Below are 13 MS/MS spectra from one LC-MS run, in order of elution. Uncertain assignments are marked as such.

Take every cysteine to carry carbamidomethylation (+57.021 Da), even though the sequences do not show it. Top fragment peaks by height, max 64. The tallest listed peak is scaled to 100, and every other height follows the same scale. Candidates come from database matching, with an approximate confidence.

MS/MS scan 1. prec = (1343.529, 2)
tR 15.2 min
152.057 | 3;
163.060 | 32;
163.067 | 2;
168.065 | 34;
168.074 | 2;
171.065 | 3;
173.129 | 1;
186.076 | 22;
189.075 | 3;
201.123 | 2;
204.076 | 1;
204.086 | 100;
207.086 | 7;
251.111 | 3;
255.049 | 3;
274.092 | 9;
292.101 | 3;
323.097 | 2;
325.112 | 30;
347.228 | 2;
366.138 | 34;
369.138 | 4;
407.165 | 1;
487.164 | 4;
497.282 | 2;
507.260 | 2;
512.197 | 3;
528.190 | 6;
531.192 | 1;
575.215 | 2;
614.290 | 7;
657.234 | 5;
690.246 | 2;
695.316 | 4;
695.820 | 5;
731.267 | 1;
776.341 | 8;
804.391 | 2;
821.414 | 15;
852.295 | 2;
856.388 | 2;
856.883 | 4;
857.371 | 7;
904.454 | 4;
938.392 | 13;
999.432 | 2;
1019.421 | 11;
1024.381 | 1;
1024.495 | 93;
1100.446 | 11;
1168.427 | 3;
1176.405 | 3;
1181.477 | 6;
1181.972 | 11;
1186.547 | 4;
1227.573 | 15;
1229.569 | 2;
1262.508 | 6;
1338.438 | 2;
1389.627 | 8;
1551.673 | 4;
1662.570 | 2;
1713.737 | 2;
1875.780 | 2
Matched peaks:
204.086: oxonium HexNAc
1024.495: Y1+
168.065: oxonium HexNAc-2H2O
366.138: oxonium HexHexNAc
186.076: oxonium HexNAc-H2O
1227.573: Y2+
821.414: Y0+
776.341: Y4++
1389.627: Y3+
857.371: Y5++
614.290: Y2++
528.190: oxonium Hex2HexNAc
695.820: Y3++ isotope
695.316: Y3++
1551.673: Y4+
1713.737: Y5+
507.260: y4+
201.123: b2+
347.228: y3+
173.129: a2+
Match: SLNCTVK carrying about 1865 Da of N-glycan of unsettled composition
Confidence: probable

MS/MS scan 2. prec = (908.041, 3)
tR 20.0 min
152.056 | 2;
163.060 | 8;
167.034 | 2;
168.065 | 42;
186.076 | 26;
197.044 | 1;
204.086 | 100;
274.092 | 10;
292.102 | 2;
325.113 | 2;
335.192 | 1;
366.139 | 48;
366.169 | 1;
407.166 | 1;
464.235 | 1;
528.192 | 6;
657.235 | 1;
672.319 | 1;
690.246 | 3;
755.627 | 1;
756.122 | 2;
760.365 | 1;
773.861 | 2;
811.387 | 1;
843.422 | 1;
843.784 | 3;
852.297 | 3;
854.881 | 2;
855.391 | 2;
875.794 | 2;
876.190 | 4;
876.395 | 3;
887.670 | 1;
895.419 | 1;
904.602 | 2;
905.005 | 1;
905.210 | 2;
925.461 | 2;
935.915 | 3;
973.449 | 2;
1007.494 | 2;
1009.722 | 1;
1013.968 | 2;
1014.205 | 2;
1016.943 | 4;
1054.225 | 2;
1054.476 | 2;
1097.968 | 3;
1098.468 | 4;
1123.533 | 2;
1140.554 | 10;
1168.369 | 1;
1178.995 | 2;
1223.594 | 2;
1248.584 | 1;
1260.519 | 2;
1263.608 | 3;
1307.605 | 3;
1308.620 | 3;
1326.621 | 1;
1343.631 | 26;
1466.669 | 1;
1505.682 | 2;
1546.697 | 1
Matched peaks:
204.086: oxonium HexNAc
366.139: oxonium HexHexNAc
168.065: oxonium HexNAc-2H2O
1343.631: Y1+
186.076: oxonium HexNAc-H2O
1140.554: Y0+
528.192: oxonium Hex2HexNAc
1016.943: Y5++
935.915: Y4++
773.861: Y2++
925.461: y8+
854.881: Y3++
672.319: Y1++
464.235: y4+
1546.697: Y2+
335.192: y3+
Match: NTTFNVESTK with an N-glycan of about 1582 Da, composition not settled
Confidence: probable

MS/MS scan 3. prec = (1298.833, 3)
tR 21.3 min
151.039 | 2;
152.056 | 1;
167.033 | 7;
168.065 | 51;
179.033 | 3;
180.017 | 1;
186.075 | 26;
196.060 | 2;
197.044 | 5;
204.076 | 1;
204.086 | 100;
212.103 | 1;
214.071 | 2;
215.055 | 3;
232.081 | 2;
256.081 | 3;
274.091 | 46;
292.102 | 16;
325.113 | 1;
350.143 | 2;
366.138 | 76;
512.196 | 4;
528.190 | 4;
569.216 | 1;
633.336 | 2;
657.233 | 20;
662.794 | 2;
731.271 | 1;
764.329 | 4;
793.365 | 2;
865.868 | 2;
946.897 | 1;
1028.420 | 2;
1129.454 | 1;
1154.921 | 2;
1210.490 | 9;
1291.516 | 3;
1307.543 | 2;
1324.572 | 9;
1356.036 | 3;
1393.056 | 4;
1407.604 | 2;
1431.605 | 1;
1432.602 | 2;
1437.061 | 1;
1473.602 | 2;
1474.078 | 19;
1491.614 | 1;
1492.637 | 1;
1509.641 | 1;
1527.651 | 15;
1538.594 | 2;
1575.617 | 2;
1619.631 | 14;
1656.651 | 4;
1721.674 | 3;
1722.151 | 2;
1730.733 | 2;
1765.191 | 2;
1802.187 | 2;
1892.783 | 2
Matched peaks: no assignments
Match: unidentified

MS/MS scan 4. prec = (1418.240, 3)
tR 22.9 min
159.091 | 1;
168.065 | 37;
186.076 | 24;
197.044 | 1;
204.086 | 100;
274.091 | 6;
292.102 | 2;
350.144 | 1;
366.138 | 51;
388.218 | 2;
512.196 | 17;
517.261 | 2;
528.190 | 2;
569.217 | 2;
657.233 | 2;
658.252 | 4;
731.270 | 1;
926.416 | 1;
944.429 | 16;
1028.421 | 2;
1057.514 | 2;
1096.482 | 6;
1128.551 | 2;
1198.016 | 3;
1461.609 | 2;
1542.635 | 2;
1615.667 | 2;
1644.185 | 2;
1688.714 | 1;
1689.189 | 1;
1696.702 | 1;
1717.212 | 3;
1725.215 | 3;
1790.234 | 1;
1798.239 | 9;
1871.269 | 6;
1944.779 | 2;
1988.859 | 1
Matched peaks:
204.086: oxonium HexNAc
366.138: oxonium HexHexNAc
168.065: oxonium HexNAc-2H2O
186.076: oxonium HexNAc-H2O
512.196: oxonium HexHexNAcFuc
944.429: y9+
274.091: oxonium NeuAc-H2O
1096.482: Y1++
1198.016: Y2++
1057.514: y10+
528.190: oxonium Hex2HexNAc
657.233: oxonium HexHexNAcNeuAc
292.102: oxonium NeuAc
388.218: y4+
1028.421: b9-NH3+
1128.551: y11+
517.261: y5+
1988.859: Y0+
926.416: y9-H2O+
159.091: W immonium
Match: WN(HexNAc5Hex5Fuc1NeuAc1)NTGCQALPSQDEGPSK selected as M+1
Confidence: probable

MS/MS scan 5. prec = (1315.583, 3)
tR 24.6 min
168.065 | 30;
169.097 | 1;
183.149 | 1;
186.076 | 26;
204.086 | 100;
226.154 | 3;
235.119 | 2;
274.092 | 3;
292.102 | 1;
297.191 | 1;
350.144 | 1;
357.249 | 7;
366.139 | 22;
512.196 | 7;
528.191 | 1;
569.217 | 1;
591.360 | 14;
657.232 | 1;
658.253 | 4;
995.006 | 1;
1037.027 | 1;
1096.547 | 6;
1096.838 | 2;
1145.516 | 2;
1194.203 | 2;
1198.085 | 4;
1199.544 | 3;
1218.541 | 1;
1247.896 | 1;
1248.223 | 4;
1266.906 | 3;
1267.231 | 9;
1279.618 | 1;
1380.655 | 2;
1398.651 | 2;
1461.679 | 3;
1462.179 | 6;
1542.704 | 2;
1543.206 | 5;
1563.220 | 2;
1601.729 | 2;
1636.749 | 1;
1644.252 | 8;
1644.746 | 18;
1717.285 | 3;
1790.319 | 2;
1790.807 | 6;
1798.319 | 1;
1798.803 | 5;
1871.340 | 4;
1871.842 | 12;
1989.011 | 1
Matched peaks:
204.086: oxonium HexNAc
168.065: oxonium HexNAc-2H2O
186.076: oxonium HexNAc-H2O
366.139: oxonium HexHexNAc
591.360: y5+
357.249: y3+
512.196: oxonium HexHexNAcFuc
1096.547: Y1++
1198.085: Y2++
226.154: int. PK
1380.655: b13-H2O+
235.119: int. PH
1398.651: b13+
297.191: b3+
528.191: oxonium Hex2HexNAc
169.097: b2+
350.144: int. DPH
1989.011: Y0+
995.006: Y0++
Match: APKPVEMVENSTDPHPIK with an N-glycan of about 1956 Da, composition not settled
Confidence: probable

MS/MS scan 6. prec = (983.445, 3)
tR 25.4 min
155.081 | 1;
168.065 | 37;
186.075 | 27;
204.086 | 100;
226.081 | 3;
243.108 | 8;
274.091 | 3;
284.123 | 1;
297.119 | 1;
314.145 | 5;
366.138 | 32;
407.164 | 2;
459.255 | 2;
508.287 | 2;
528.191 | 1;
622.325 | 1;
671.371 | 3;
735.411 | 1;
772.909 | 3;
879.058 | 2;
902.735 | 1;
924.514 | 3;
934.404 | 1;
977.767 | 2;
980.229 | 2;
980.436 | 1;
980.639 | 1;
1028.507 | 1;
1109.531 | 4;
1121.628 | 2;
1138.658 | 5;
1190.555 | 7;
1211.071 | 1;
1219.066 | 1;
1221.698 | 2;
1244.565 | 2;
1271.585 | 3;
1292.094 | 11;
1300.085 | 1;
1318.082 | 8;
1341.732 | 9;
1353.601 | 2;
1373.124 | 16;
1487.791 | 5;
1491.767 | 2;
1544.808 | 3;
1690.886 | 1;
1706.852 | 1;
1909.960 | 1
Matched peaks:
204.086: oxonium HexNAc
168.065: oxonium HexNAc-2H2O
366.138: oxonium HexHexNAc
186.075: oxonium HexNAc-H2O
1341.732: Y1+
1487.791: Y1+Fuc+
1138.658: Y0+
772.909: Y2++
1544.808: Y2+
671.371: Y1++
508.287: b5+
622.325: b6+
735.411: b7+
528.191: oxonium Hex2HexNAc
1690.886: Y2+Fuc+
1706.852: Y3+
Match: GVTHLN(HexNAc5Hex4Fuc1)ISGLK
Confidence: probable

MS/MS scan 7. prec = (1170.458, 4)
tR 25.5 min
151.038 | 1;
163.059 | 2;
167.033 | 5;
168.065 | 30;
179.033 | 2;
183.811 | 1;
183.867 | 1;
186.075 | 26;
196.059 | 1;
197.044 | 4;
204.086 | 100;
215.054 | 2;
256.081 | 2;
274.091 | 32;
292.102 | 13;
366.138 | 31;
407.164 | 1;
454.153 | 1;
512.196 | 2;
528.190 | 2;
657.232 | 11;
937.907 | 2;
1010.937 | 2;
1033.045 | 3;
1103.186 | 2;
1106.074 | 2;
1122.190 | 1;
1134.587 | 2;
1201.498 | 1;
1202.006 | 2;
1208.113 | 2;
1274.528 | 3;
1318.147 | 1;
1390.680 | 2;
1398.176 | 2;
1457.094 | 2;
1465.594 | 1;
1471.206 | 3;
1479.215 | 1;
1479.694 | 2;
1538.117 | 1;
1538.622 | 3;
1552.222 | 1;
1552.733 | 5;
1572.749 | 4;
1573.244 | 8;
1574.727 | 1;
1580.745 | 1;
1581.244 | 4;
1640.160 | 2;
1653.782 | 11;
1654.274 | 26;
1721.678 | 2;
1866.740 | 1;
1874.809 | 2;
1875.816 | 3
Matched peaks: no assignments
Match: unknown

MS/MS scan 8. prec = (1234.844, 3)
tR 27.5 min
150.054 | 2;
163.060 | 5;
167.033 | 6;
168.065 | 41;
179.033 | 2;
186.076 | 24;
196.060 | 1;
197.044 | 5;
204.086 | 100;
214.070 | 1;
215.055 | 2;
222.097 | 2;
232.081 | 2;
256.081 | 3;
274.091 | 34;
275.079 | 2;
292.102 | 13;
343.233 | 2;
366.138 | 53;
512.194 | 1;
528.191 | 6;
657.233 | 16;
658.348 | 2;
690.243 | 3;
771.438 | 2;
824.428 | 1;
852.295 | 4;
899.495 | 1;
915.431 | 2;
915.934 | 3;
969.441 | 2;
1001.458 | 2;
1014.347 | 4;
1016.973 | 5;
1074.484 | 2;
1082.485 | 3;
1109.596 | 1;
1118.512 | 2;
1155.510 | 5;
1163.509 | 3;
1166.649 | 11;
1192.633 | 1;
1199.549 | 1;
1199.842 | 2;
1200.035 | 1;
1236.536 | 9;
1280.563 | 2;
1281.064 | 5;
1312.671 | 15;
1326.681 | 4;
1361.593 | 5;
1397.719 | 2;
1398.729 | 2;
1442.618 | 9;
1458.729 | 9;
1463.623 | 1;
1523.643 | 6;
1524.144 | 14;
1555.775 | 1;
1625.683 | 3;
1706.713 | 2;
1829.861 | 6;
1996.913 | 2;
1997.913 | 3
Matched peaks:
204.086: oxonium HexNAc
366.138: oxonium HexHexNAc
168.065: oxonium HexNAc-2H2O
274.091: oxonium NeuAc-H2O
186.076: oxonium HexNAc-H2O
657.233: oxonium HexHexNAcNeuAc
292.102: oxonium NeuAc
1166.649: y11+
528.191: oxonium Hex2HexNAc
1829.861: Y0+
1016.973: Y1++
1361.593: Y5++
1281.064: Y4++ isotope
1326.681: y12+
915.934: Y0++ isotope
915.431: Y0++
1280.563: Y4++
658.348: y6+
343.233: y3+
1398.729: y13+ isotope
1397.719: y13+
771.438: y7+
1118.512: Y2++
275.079: b2+
899.495: y8+
1199.549: Y3++
1555.775: y15+
Match: NCSAACPGLQLSNNPVK plus an N-glycan near 1873 Da; its composition is open
Confidence: probable

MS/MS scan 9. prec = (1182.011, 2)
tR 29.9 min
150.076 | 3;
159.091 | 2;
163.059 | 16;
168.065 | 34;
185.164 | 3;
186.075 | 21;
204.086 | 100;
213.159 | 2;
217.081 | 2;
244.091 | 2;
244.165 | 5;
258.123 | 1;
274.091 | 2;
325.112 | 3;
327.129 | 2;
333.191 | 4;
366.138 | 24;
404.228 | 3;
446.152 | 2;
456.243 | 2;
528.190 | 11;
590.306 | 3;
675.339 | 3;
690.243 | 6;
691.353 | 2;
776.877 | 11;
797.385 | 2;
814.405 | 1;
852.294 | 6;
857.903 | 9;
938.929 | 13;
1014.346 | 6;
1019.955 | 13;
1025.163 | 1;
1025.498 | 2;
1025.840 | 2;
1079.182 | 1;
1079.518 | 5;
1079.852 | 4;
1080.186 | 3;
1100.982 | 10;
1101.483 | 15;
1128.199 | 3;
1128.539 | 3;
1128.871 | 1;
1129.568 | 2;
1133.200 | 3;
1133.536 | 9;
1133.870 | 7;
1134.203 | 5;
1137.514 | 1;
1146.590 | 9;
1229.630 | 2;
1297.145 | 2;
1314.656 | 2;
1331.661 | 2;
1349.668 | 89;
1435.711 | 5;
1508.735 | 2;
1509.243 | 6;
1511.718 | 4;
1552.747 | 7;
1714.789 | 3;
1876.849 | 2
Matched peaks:
204.086: oxonium HexNAc
1349.668: Y1+
168.065: oxonium HexNAc-2H2O
366.138: oxonium HexHexNAc
186.075: oxonium HexNAc-H2O
938.929: Y4++
1019.955: Y5++
776.877: Y2++
528.190: oxonium Hex2HexNAc
857.903: Y3++
1146.590: Y0+
1552.747: Y2+
333.191: y2+
590.306: y4+
404.228: y3+
675.339: Y1++
185.164: a2+
1714.789: Y3+
1876.849: Y4+
159.091: W immonium
691.353: y5+
213.159: b2+
244.091: int. NE
456.243: b4+
797.385: b7-NH3+
814.405: b7+
258.123: int. WA
Match: VIN(HexNAc2Hex5)ETWAWK
Confidence: probable

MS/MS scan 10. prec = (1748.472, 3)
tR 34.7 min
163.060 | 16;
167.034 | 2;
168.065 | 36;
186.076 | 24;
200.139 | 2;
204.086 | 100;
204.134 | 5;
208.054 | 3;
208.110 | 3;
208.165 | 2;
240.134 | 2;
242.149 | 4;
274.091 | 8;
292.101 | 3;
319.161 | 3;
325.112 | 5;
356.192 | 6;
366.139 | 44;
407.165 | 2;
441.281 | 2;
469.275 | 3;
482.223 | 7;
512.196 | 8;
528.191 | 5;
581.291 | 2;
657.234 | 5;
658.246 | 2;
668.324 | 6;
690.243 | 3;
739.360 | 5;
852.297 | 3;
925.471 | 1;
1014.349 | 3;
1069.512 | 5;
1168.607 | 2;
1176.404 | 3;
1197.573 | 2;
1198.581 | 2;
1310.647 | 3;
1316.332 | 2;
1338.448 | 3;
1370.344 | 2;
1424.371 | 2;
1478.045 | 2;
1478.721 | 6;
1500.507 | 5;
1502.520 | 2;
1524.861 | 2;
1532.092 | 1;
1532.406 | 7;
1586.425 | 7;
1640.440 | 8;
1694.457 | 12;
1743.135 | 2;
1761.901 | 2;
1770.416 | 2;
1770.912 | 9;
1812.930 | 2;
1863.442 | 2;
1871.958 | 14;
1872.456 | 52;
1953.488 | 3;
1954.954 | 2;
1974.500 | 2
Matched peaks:
204.086: oxonium HexNAc
1872.456: Y1++ isotope
366.139: oxonium HexHexNAc
168.065: oxonium HexNAc-2H2O
186.076: oxonium HexNAc-H2O
1871.958: Y1++
1770.912: Y0++ isotope
482.223: y4+
356.192: b3+
668.324: y6+
528.191: oxonium Hex2HexNAc
739.360: y7+
204.134: y2+
1069.512: y11+
242.149: b2+
319.161: y3+
1310.647: y13+
469.275: b4+
441.281: a4+
1770.416: Y0++
1524.861: b14+
1478.045: Y5+++
581.291: y5+
1198.581: y12+ isotope
1197.573: y12+
Match: IQNILSEKPTVTTVYANNGSVLQGSSVASVYDGK plus an N-glycan near 1703 Da; its composition is open, taking the precursor as the M+1 isotope peak
Confidence: probable

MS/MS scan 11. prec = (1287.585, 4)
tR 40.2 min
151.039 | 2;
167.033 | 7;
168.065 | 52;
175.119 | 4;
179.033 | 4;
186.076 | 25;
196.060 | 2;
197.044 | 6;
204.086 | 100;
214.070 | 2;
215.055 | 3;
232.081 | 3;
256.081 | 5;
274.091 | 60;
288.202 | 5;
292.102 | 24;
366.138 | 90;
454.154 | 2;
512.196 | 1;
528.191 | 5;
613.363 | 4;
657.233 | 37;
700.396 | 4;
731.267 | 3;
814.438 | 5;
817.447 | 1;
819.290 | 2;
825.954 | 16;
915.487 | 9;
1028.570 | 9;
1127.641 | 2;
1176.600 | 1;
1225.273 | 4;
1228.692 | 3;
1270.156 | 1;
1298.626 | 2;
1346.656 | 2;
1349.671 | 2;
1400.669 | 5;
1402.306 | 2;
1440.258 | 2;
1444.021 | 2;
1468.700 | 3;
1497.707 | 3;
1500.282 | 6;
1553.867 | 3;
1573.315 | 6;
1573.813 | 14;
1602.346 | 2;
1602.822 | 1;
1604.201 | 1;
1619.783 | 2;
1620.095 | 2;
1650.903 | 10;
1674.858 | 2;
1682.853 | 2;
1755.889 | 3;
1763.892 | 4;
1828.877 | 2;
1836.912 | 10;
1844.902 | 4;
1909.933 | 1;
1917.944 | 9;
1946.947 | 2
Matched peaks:
204.086: oxonium HexNAc
366.138: oxonium HexHexNAc
274.091: oxonium NeuAc-H2O
168.065: oxonium HexNAc-2H2O
657.233: oxonium HexHexNAcNeuAc
186.076: oxonium HexNAc-H2O
292.102: oxonium NeuAc
825.954: y15++
1573.813: Y1+Fuc++ isotope
1650.903: y15+
1028.570: y9+
915.487: y8+
1573.315: Y1+Fuc++
1500.282: Y1++
528.191: oxonium Hex2HexNAc
814.438: y7+
288.202: y2+
700.396: y6+
175.119: y1+
1844.902: Y5++
613.363: y5+
1228.692: y11+
1682.853: Y3++
1674.858: Y2+Fuc++
1127.641: y10+
512.196: oxonium HexHexNAcFuc
817.447: y15-NH3++
Match: RSN(HexNAc4Hex5Fuc1NeuAc2)YTPITNVPPEVTVLTNSPVELR
Confidence: probable

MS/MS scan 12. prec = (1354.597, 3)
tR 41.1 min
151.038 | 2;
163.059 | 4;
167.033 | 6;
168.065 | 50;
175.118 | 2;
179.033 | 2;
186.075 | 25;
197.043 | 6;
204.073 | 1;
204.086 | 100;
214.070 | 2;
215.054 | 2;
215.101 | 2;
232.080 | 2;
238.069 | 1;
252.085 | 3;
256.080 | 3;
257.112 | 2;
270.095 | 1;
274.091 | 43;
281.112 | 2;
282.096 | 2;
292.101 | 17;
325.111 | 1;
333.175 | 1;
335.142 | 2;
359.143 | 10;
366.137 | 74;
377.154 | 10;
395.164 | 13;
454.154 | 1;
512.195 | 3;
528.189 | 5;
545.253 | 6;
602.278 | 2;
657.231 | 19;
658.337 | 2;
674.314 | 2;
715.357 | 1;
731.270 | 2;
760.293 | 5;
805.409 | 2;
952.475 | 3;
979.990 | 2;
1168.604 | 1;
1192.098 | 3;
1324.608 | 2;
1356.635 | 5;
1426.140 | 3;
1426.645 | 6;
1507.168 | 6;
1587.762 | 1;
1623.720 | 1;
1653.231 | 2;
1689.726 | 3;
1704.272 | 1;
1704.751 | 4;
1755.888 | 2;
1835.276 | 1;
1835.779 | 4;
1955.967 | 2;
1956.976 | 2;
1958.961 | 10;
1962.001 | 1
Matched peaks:
204.086: oxonium HexNAc
366.137: oxonium HexHexNAc
168.065: oxonium HexNAc-2H2O
186.075: oxonium HexNAc-H2O
1958.961: Y1+
545.253: y5+
528.189: oxonium Hex2HexNAc
952.475: y8+
512.195: oxonium HexHexNAcFuc
658.337: y6+
979.990: Y1++
805.409: y7+
1755.888: Y0+
1324.608: Y5++
674.314: b7-NH3+
333.175: y3+
Match: YLGNATAIFFLPDEGK, glycosylated (about 2305 Da of glycan, composition uncertain), taking the precursor as the M+1 isotope peak
Confidence: probable

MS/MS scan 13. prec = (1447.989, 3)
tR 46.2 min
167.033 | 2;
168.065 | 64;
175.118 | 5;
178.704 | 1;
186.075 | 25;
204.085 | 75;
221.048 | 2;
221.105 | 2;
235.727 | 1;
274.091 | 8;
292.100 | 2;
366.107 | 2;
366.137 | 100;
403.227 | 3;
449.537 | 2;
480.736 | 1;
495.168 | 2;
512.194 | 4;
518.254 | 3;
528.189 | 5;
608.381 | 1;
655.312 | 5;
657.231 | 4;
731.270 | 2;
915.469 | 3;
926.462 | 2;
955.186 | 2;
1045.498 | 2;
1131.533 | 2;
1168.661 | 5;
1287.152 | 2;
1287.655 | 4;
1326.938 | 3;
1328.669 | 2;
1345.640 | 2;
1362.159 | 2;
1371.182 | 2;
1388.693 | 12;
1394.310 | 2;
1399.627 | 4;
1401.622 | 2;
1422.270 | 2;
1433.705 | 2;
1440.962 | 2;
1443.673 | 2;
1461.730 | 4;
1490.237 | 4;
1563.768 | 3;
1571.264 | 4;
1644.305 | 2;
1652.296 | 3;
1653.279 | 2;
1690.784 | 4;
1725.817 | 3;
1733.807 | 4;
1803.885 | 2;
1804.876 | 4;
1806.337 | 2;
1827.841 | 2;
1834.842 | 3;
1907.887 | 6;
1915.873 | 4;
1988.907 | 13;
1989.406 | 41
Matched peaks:
366.137: oxonium HexHexNAc
204.085: oxonium HexNAc
168.065: oxonium HexNAc-2H2O
186.075: oxonium HexNAc-H2O
1388.693: Y1++
528.189: oxonium Hex2HexNAc
655.312: y5+
175.118: y1+
1690.784: y14+
1287.655: Y0++ isotope
1571.264: Y3++
1490.237: Y2++
512.194: oxonium HexHexNAcFuc
1461.730: Y1+Fuc++
518.254: y4+
915.469: y7+
1652.296: Y4++
403.227: y3+
1131.533: y9+
1287.152: Y0++
Match: VTQNLTLIEESLTSEFIHDIDR with an N-glycan of about 1769 Da, composition not settled
Confidence: probable

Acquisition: Peptides were generated by digestion with trypsin. Precursors were fragmented using HCD.